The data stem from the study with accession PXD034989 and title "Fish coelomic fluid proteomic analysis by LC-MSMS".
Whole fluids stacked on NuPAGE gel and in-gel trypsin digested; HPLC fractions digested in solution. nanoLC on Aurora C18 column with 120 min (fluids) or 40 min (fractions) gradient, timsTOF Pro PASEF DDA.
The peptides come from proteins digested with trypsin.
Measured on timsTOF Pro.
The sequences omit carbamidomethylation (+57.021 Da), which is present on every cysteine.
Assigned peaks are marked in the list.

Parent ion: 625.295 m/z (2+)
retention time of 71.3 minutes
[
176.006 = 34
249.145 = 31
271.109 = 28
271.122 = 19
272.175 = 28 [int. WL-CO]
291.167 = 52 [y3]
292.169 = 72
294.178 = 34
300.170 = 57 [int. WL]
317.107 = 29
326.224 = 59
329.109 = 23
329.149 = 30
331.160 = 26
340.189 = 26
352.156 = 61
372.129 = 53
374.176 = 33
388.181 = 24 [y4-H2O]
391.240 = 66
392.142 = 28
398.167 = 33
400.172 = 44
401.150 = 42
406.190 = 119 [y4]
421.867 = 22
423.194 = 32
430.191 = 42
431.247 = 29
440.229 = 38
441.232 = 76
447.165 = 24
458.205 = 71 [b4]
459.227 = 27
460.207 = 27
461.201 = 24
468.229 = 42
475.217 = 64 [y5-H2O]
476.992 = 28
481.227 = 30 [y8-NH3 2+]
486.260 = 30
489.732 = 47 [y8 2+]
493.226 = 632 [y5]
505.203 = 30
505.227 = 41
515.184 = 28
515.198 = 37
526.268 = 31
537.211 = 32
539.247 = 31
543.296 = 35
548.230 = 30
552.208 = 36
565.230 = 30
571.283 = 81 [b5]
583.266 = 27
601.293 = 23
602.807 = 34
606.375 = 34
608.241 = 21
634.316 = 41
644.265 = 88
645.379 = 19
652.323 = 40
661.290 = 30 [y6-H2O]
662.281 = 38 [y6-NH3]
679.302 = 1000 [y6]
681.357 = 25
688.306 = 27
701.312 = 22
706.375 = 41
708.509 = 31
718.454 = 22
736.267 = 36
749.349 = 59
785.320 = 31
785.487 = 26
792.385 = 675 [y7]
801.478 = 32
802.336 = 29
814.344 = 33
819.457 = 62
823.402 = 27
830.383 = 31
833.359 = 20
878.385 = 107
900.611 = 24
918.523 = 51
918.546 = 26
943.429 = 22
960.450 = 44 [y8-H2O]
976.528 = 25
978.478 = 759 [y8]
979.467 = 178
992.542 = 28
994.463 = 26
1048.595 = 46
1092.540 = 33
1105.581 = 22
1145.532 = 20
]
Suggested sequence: DGVWLWSDGSK
P(correct): 99%
Formula: C57H80N14O18
Intensity explained: 55%
Bond coverage: 6 of 10
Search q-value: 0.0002